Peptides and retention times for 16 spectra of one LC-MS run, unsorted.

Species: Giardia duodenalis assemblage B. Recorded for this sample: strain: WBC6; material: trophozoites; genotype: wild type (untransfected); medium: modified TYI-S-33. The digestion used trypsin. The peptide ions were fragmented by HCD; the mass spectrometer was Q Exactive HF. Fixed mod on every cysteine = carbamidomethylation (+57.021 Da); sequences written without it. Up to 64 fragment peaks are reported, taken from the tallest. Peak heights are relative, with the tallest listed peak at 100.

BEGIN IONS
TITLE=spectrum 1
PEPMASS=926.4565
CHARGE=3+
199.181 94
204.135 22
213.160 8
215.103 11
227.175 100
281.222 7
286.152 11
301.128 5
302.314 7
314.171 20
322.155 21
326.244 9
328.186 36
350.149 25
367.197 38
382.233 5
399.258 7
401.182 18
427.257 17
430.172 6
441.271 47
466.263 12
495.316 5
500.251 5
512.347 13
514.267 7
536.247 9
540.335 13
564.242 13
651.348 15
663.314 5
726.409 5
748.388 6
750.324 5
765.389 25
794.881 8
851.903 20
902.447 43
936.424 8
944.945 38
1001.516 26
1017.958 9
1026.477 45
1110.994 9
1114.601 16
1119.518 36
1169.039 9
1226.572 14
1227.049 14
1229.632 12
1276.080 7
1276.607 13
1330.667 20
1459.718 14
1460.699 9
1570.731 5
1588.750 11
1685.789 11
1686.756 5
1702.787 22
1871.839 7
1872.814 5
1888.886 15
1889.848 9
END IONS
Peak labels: 204.135 y2 +GK; 367.197 y3 +Y; 466.263 y4 +V; 651.348 y6 +GQ; 765.389 y7 +N; 902.447 y8 +H; 1001.516 y9 +V; 1114.601 y10 +I; 1229.632 y11 +D; 1330.667 y12 +T; 1459.718 y13 +E; 1588.750 y14 +E; 794.881 y14++; 1702.787 y15 +N; 851.903 y15++; 1888.886 y16 +W; 944.945 y16++; 1026.477 y17++ +Y; 1119.518 y18++ +W; 1169.039 y19++ +V; 1226.572 y20++ +D; 227.175 b2 +LL; 326.244 b3 +V; 441.271 b4 +D; 540.335 b5 +V; 726.409 b6 +W; 1570.731 y14-H2O; 1685.789 y15-NH3; 1871.839 y16-NH3; 936.424 y16-NH3++; 1017.958 y17-NH3++; 1110.994 y18-NH3++; 199.181 a2; 512.347 a5; 213.160 int. LV; 215.103 int. VD; 286.152 int. VW; 301.128 int. WN; 314.171 int. VDV; 322.155 int. WY-CO; 328.186 int. LVD; 350.149 int. WY; 401.182 int. DVW; 427.257 int. LVDV; 430.172 int. WNE; 500.251 int. VDVW; 564.242 int. DVWY
Proposed sequence: LLVDVWYWNEETDIVHNGQVYGK
Estimated confidence: almost certain, 99%
Elution time: 54.1 minutes

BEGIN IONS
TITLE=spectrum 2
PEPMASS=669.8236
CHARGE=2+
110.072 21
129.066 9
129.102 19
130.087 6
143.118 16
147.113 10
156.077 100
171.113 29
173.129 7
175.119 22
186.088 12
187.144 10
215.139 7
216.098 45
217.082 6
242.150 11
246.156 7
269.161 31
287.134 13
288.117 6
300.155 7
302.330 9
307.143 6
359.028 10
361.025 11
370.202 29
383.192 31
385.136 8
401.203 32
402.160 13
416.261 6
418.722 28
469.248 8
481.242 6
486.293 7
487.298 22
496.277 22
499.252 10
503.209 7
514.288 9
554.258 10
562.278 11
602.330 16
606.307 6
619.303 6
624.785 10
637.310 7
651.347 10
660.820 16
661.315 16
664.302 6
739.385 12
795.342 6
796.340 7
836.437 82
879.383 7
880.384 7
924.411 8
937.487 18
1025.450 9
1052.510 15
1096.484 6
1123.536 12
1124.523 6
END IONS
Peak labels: 175.119 y1 +R; 246.156 y2 +A; 416.261 y4 +AV; 487.298 y5 +A; 602.330 y6 +D; 739.385 y7 +H; 836.437 y8 +P; 418.722 y8++; 937.487 y9 +T; 469.248 y9++; 1052.510 y10 +D; 1123.536 y11 +A; 562.278 y11++; 619.303 y12++ +N; 216.098 b2 +TN; 287.134 b3 +A; 402.160 b4 +D; 503.209 b5 +T; 385.136 b4-NH3; 660.820 precursor-H2O++; 661.315 precursor-NH3++; 143.118 int. AV-CO; 171.113 int. AV; 186.088 int. NA; 217.082 int. DT; 242.150 int. AAV; 288.117 int. ADT; 110.072 imm H
Proposed sequence: TNADTPHDAAVAR
Estimated confidence: almost certain, 99%
Elution time: 14.0 minutes

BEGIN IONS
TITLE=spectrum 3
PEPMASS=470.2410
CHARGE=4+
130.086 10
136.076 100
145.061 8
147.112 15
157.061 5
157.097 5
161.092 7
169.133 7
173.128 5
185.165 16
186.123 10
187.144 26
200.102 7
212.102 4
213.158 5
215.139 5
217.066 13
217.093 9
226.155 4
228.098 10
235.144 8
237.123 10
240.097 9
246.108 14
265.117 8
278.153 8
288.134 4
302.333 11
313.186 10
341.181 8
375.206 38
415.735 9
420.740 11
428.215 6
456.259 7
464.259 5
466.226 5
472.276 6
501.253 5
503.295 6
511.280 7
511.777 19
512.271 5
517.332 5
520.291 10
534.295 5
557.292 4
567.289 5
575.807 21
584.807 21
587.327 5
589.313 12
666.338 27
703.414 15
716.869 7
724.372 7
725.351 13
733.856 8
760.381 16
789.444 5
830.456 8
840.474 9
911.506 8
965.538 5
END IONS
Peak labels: 147.112 y1 +K; 278.153 y2 +M; 375.206 y3 +P; 503.295 y4 +K; 703.414 y6 +SI; 235.144 y6+++; 840.474 y7 +H; 420.740 y7++; 911.506 y8 +A; 456.259 y8++; 520.291 y9++ +Q; 584.807 y10++ +E; 666.338 y11++ +Y; 716.869 y12++ +T; 760.381 y13++ +S; 145.061 b2 +SG; 246.108 b3 +T; 130.086 y1-NH3; 511.280 y9-H2O++; 511.777 y9-NH3++; 575.807 y10-H2O++; 228.098 b3-H2O; 341.181 b4-H2O; 428.215 b5-H2O; 187.144 int. TI-CO; 200.102 int. QA; 215.139 int. TI; 226.155 int. KP; 237.123 int. TY-CO; 265.117 int. TY; 136.076 imm Y
Proposed sequence: SGTISTYEQAHSIKPMK
Estimated confidence: almost certain, 99%
Elution time: 23.9 minutes

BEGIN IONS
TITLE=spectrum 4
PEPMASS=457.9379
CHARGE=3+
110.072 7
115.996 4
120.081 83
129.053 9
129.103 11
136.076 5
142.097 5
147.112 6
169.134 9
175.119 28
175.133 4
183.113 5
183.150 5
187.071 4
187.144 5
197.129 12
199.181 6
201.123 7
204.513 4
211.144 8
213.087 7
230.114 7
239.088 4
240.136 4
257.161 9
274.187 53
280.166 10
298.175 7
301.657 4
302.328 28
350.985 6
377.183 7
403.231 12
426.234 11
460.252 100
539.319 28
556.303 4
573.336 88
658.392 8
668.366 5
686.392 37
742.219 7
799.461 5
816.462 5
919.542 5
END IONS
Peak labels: 175.119 y1 +R; 274.187 y2 +V; 403.231 y3 +E; 460.252 y4 +G; 573.336 y5 +L; 211.144 b2 +LP; 539.319 b5 +VTQ; 686.392 b6 +F; 257.161 y2-NH3; 556.303 y5-NH3; 816.462 y7-NH3; 183.150 a2; 658.392 a6; 169.134 int. PV-CO; 183.113 int. VT-H2O; 187.071 int. GE; 197.129 int. PV; 201.123 int. VT; 230.114 int. TQ; 280.166 int. PVT-H2O; 298.175 int. PVT; 377.183 int. TQF; 426.234 int. PVTQ; 120.081 imm F
Proposed sequence: LPVTQFLLGEVR
Estimated confidence: almost certain, 99%
Elution time: 52.2 minutes

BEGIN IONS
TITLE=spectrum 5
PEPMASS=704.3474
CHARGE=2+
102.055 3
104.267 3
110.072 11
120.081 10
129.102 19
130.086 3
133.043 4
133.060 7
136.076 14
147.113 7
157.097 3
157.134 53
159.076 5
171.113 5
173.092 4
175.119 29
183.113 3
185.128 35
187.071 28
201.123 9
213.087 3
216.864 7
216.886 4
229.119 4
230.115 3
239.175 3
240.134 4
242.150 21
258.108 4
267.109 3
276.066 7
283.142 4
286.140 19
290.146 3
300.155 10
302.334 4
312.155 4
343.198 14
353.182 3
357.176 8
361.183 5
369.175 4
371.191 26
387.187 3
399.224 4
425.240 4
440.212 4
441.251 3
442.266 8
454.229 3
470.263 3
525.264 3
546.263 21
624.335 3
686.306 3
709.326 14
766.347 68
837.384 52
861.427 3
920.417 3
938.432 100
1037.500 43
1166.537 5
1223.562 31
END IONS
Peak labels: 175.119 y1 +R; 290.146 y2 +D; 361.183 y3 +A; 546.263 y5 +GQ; 709.326 y6 +Y; 766.347 y7 +G; 837.384 y8 +A; 938.432 y9 +T; 1037.500 y10 +V; 1166.537 y11 +E; 1223.562 y12 +G; 185.128 b2 +AL; 242.150 b3 +G; 371.191 b4 +E; 470.263 b5 +V; 920.417 y9-H2O; 353.182 b4-H2O; 624.335 b7-H2O; 157.134 a2; 343.198 a4; 442.266 a5; 159.076 int. GE-CO; 171.113 int. LG; 173.092 int. TA; 183.113 int. VT-H2O; 187.071 int. GE; 201.123 int. VT; 229.119 int. EV; 230.115 int. TAG; 286.140 int. GEV; 300.155 int. LGE; 387.187 int. GEVT; 399.224 int. LGEV; 102.055 imm E; 136.076 imm Y
Proposed sequence: ALGEVTAGYGQADR
Estimated confidence: almost certain, 99%
Elution time: 25.3 minutes

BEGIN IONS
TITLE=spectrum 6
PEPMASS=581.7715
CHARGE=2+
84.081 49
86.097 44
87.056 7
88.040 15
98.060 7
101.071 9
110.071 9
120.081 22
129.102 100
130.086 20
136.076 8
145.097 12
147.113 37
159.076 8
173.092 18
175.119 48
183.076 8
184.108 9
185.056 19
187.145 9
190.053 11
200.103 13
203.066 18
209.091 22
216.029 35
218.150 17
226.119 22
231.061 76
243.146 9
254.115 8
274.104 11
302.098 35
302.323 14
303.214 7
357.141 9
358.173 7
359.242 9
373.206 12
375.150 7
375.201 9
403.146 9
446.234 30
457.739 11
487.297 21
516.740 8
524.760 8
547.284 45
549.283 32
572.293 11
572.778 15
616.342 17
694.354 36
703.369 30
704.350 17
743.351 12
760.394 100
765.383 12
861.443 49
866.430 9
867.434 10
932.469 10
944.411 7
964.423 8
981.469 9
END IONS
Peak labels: 175.119 y1 +R; 359.242 y3 +AL; 487.297 y4 +Q; 616.342 y5 +E; 703.369 y6 +S; 760.394 y7 +G; 861.443 y8 +T; 932.469 y9 +A; 231.061 b2 +DD; 302.098 b3 +A; 403.146 b4 +T; 457.739 y9-H2O++; 88.040 a1; 203.066 a2; 274.104 a3; 375.150 a4; 86.097 imm L/I; 101.071 imm Q
Proposed sequence: DDATGSEQALR
Estimated confidence: almost certain, 99%
Probably mixed in: NKDCNKDTAFTAAER [z=3] - 243.146 b2; 358.173 b3; 375.201 y3; 446.234 y4; 547.284 y5; 694.354 y6; 765.383 y7; 866.430 y8
Elution time: 15.6 minutes

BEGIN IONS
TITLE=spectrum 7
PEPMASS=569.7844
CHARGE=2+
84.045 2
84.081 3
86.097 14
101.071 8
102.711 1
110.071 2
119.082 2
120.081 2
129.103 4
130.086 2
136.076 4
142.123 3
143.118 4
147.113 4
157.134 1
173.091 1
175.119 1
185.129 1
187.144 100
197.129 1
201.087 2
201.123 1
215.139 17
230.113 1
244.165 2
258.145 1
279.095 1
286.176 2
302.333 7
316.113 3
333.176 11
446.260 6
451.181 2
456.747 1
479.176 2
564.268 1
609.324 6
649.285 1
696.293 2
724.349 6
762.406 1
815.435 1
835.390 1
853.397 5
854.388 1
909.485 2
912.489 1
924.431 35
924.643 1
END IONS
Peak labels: 147.113 y1 +K; 333.176 y3 +GE; 446.260 y4 +L; 609.324 y5 +Y; 724.349 y6 +D; 853.397 y7 +E; 924.431 y8 +A; 215.139 b2 +TI; 286.176 b3 +A; 129.103 y1-H2O; 130.086 y1-NH3; 258.145 y2-H2O; 835.390 y7-H2O; 197.129 b2-H2O; 187.144 a2; 157.134 int. IA-CO; 173.091 int. AE-CO; 185.129 int. IA; 201.087 int. AE; 279.095 int. DY; 316.113 int. AED; 479.176 int. AEDY; 84.045 imm E-H2O; 84.081 imm K-NH3; 86.097 imm L/I; 136.076 imm Y
Proposed sequence: TIAEDYLGEK
Estimated confidence: almost certain, 99%
Elution time: 28.4 minutes

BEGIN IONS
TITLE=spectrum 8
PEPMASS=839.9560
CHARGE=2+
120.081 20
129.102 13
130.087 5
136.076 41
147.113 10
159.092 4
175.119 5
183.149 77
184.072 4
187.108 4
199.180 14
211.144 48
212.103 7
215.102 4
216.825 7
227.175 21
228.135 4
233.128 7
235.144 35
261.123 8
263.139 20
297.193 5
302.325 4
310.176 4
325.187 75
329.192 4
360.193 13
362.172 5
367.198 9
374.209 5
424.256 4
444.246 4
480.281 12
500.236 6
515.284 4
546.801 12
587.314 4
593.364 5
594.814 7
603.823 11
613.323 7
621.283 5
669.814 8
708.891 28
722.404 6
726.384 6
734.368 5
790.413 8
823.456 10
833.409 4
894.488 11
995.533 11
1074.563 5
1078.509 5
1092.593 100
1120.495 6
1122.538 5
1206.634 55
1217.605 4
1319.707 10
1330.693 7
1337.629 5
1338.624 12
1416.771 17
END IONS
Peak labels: 147.113 y1 +K; 310.176 y2 +Y; 367.198 y3 +G; 480.281 y4 +L; 593.364 y5 +I; 722.404 y6 +E; 823.456 y7 +T; 894.488 y8 +A; 995.533 y9 +T; 1092.593 y10 +P; 546.801 y10++; 1206.634 y11 +N; 603.823 y11++; 1319.707 y12 +I; 1416.771 y13 +P; 708.891 y13++; 790.413 y14++ +Y; 263.139 b2 +VY; 360.193 b3 +P; 587.314 b5 +IN; 129.102 y1-H2O; 130.087 y1-NH3; 594.814 y11-H2O++; 235.144 a2; 183.149 int. PI-CO; 199.180 int. IL-CO; 211.144 int. PI; 212.103 int. NP; 227.175 int. IL; 228.135 int. IN; 233.128 int. YP-CO; 261.123 int. YP; 325.187 int. PIN; 374.209 int. YPI; 500.236 int. PTATE; 613.323 int. PTATEI; 136.076 imm Y
Proposed sequence: VYPINPTATEILGYK
Estimated confidence: almost certain, 99%
Elution time: 44.9 minutes

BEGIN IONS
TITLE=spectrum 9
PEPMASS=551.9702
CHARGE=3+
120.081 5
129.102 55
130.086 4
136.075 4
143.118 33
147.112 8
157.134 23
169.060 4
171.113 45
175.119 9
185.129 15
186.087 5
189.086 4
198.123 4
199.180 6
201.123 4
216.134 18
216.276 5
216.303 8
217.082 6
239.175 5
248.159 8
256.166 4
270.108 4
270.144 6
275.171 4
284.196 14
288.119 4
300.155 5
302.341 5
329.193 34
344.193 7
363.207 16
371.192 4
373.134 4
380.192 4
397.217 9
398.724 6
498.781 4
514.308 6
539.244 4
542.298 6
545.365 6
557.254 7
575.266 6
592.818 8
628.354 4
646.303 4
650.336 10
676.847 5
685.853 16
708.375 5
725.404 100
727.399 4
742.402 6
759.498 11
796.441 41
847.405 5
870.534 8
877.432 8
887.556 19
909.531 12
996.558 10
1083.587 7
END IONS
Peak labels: 175.119 y1 +R; 329.193 y3 +PG; 514.308 y5 +GK; 628.354 y6 +N; 725.404 y7 +P; 363.207 y7++; 796.441 y8 +A; 398.724 y8++; 909.531 y9 +L; 996.558 y10 +S; 498.781 y10++; 1083.587 y11 +S; 542.298 y11++; 592.818 y12++ +T; 650.336 y13++ +D; 685.853 y14++ +A; 742.402 y15++ +I; 171.113 b2 +VA; 284.196 b3 +I; 708.375 y7-NH3; 676.847 y14-H2O++; 143.118 a2; 157.134 int. AI-CO; 185.129 int. AI; 189.086 int. TS; 201.123 int. SL; 217.082 int. DT; 256.166 int. AIA; 270.108 int. ADT-H2O; 288.119 int. ADT; 300.155 int. IAD; 371.192 int. AIAD; 397.217 int. PNGK
Proposed sequence: VAIADTSSLAPNGKPGR
Estimated confidence: almost certain, 99%
Elution time: 25.5 minutes

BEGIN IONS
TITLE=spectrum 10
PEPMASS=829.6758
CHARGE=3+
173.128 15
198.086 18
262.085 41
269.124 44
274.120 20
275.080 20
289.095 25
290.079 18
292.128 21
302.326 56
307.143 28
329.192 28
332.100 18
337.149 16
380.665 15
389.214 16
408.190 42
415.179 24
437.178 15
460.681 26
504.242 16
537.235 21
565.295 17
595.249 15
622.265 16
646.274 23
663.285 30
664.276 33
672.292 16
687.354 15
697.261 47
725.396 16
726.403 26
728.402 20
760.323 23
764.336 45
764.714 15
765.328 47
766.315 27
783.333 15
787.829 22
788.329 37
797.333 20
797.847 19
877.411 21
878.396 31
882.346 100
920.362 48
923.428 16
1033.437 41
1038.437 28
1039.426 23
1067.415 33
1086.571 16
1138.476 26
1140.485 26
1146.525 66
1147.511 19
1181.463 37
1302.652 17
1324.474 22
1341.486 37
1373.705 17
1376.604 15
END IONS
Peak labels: 307.143 y2 +CK; 408.190 y3 +T; 537.235 y4 +E; 269.124 y4++; 697.261 y5 +C; 882.346 y7 +GQ; 1067.415 y9 +GQ; 1181.463 y10 +N; 1341.486 y11 +C; 646.274 b5; 760.323 b6 +N; 380.665 b6++; 920.362 b7 +C; 460.681 b7++; 1033.437 b8 +L; 1146.525 b9 +L; 1324.474 y11-NH3; 332.100 int. CNG
Proposed sequence: KCEVENCLLCNGQGQCETCK
Estimated confidence: almost certain, 99%
Elution time: 25.9 minutes

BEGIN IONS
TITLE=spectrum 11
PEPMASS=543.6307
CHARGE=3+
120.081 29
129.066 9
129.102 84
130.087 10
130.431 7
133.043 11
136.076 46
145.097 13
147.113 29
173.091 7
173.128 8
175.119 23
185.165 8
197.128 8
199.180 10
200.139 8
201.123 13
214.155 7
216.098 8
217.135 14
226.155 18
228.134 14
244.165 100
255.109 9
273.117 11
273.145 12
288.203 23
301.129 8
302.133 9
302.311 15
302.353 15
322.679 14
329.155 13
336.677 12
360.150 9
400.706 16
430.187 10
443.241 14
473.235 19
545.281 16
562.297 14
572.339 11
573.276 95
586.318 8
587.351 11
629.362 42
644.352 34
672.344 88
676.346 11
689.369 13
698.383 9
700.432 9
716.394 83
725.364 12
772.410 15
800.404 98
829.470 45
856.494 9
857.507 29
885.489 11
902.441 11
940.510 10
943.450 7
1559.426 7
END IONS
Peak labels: 147.113 y1 +K; 244.165 y2 +P; 572.339 y5 +TNL; 629.362 y6 +G; 716.394 y7 +S; 829.470 y8 +L; 329.155 b3 +DGR; 573.276 b5 +PF; 672.344 b6 +V; 336.677 b6++; 800.404 b7 +Q; 400.706 b7++; 129.102 y1-H2O; 130.087 y1-NH3; 226.155 y2-H2O; 698.383 y7-H2O; 940.510 y9-NH3; 545.281 a5; 644.352 a6; 772.410 a7; 173.128 int. LS-CO; 200.139 int. VQ-CO; 201.123 int. LS; 216.098 int. TN; 228.134 int. VQ; 255.109 int. GTN-H2O; 273.117 int. GTN; 360.150 int. SGTN; 120.081 imm F
Proposed sequence: DGRPFVQLSGTNLPK
Estimated confidence: almost certain, 99%
Elution time: 36.0 minutes

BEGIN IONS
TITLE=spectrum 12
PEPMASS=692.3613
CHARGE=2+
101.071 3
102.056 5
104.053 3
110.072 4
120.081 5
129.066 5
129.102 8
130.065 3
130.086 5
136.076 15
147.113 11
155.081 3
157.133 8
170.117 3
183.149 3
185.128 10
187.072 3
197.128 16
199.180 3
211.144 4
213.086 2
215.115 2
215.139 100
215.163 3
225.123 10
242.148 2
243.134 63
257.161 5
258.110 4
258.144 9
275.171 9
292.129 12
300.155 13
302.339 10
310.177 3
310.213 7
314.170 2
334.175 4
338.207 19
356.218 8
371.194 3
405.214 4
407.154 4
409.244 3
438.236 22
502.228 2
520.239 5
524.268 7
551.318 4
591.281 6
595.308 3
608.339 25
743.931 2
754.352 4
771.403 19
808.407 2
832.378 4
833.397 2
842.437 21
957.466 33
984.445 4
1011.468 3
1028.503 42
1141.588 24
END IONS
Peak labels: 147.113 y1 +K; 275.171 y2 +Q; 438.236 y3 +Y; 551.318 y4 +L; 608.339 y5 +G; 771.403 y6 +Y; 842.437 y7 +A; 957.466 y8 +D; 1028.503 y9 +A; 1141.588 y10 +I; 243.134 b2 +EI; 356.218 b3 +I; 833.397 b8; 129.102 y1-H2O; 130.086 y1-NH3; 257.161 y2-H2O; 258.144 y2-NH3; 1011.468 y9-NH3; 225.123 b2-H2O; 338.207 b3-H2O; 409.244 b4-H2O; 524.268 b5-H2O; 595.308 b6-H2O; 102.056 a1; 215.139 a2; 157.133 int. IA-CO; 185.128 int. IA; 187.072 int. AD; 258.110 int. ADA; 292.129 int. YQ; 300.155 int. IAD; 334.175 int. YGL; 371.194 int. IADA; 405.214 int. LYQ; 407.154 int. DAYG; 101.071 imm Q; 136.076 imm Y
Proposed sequence: EIIADAYGLYQK
Estimated confidence: almost certain, 99%
Elution time: 36.9 minutes

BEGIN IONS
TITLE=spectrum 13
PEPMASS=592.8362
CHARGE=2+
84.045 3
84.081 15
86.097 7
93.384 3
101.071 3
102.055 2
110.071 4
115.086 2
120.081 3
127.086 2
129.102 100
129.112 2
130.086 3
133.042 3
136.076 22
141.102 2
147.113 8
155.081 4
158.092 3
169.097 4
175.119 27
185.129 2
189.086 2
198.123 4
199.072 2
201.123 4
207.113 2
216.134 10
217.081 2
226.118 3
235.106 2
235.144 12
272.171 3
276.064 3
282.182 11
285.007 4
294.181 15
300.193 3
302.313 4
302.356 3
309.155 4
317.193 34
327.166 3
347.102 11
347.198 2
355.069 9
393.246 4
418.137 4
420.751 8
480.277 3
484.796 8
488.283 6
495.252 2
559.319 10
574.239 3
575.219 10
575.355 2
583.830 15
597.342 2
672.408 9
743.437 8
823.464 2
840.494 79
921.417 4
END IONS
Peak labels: 175.119 y1 +R; 488.283 y4 +AIE; 559.319 y5 +A; 672.408 y6 +L; 743.437 y7 +A; 840.494 y8 +P; 420.751 y8++; 484.796 y9++ +K; 217.081 b2 +ES; 158.092 y1-NH3; 823.464 y8-NH3; 199.072 b2-H2O; 327.166 b3-H2O; 495.252 b5-H2O; 102.055 a1; 189.086 a2; 583.830 precursor-H2O++; 282.182 int. PAL; 84.045 imm E-H2O; 84.081 imm K-NH3; 86.097 imm L/I; 129.112 imm R
Proposed sequence: ESKPALAAIER
Estimated confidence: almost certain, 99%
Elution time: 22.9 minutes

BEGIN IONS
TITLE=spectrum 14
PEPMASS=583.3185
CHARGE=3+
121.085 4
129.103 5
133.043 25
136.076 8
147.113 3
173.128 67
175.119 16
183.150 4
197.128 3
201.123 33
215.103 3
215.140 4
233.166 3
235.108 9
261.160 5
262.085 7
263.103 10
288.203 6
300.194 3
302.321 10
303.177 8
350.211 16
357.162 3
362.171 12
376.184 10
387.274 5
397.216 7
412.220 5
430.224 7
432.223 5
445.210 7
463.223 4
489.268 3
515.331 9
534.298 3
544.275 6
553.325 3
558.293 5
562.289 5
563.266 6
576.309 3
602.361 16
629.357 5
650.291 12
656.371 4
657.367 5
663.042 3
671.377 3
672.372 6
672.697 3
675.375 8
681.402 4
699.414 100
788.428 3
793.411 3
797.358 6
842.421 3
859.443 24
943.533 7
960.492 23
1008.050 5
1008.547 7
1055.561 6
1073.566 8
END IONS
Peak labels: 175.119 y1 +R; 288.203 y2 +I; 387.274 y3 +V; 515.331 y4 +Q; 602.361 y5 +S; 699.414 y6 +P; 350.211 y6++; 859.443 y7 +C; 430.224 y7++; 960.492 y8 +T; 1073.566 y9 +L; 201.123 b2 +SL; 300.194 b3 +V; 562.289 b5 +DF; 675.375 b6 +L; 681.402 y6-H2O; 842.421 y7-NH3; 1055.561 y9-H2O; 544.275 b5-H2O; 657.367 b6-H2O; 173.128 a2; 197.128 int. LT-H2O; 215.103 int. VD; 215.140 int. LT; 233.166 int. FL-CO; 235.108 int. DF-CO; 261.160 int. FL; 262.085 int. TC; 263.103 int. DF; 362.171 int. VDF; 376.184 int. DFL; 412.220 int. PSQV; 489.268 int. DFLL; 133.043 imm C(cam)
Proposed sequence: SLVDFLLTCPSQVIR
Estimated confidence: almost certain, 99%
Elution time: 59.2 minutes

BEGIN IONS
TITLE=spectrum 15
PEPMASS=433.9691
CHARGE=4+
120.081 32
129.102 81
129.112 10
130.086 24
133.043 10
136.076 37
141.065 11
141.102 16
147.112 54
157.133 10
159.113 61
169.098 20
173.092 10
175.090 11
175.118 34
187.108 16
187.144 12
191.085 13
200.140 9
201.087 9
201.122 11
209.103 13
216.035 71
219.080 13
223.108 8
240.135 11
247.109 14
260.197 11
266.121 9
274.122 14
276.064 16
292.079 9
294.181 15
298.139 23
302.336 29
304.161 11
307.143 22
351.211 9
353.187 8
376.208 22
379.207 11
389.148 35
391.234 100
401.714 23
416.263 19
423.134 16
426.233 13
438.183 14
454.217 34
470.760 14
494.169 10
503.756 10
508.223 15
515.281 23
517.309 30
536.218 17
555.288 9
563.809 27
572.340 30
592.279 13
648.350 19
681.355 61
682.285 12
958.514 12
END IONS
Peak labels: 147.112 y1 +K; 572.340 y5; 958.514 y8 +EEK; 515.281 y9++ +A; 563.809 y10++ +P; 376.208 y10+++; 274.122 b2 +IC; 389.148 b3 +D; 536.218 b4 +F; 129.102 y1-H2O; 130.086 y1-NH3; 470.760 y8-H2O++; 508.223 a4; 240.135 int. APA; 298.139 int. PAE; 423.134 int. CDF; 426.233 int. KPEA; 494.169 int. CDFA; 120.081 imm F; 133.043 imm C(cam)
Proposed sequence: ICDFAPAEEKPEAKK
Estimated confidence: almost certain, 99%
Elution time: 19.9 minutes

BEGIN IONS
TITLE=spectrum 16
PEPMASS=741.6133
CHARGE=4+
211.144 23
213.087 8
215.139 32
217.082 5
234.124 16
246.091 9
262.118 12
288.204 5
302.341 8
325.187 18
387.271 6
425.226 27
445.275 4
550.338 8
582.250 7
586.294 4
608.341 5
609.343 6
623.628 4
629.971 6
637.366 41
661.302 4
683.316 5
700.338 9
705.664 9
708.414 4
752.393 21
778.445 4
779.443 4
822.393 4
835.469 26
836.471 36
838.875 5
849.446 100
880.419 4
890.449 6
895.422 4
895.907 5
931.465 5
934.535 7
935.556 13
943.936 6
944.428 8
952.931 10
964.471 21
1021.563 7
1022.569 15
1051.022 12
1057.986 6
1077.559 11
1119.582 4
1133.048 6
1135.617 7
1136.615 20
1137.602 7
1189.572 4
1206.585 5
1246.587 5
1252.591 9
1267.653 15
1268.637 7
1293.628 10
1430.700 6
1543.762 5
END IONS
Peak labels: 288.204 y2 +LR; 387.271 y3 +V; 550.338 y4 +Y; 637.366 y5 +S; 752.393 y6 +D; 849.446 y7 +P; 425.226 y7++; 964.471 y8 +D; 1077.559 y9 +L; 1206.585 y10 +E; 1293.628 y11 +S; 1430.700 y12 +H; 1543.762 y13 +L; 890.449 y15++ +HV; 1051.022 y18++ +GTY; 1189.572 y20++ +NY; 1246.587 y21++ +N; 880.419 y22+++ +F; 211.144 b2 +PI; 325.187 b3 +N; 586.294 b5 +FN; 700.338 b6 +N; 661.302 b11++; 943.936 b16++; 1057.986 b18++ +LD; 705.664 b18+++; 683.316 b6-NH3; 213.087 int. DP; 217.082 int. SE; 234.124 int. NF-CO; 262.118 int. NF
Proposed sequence: PINFNNYGTYHVLHSELDPDSYVLR
Estimated confidence: almost certain, 99%
Probably mixed in: TLMNSVGAVYNALK [z=2] - 215.139 b2; 445.275 y4; 608.341 y5; 778.445 y7; 835.469 y8; 934.535 y9; 1021.563 y10
Elution time: 46.9 minutes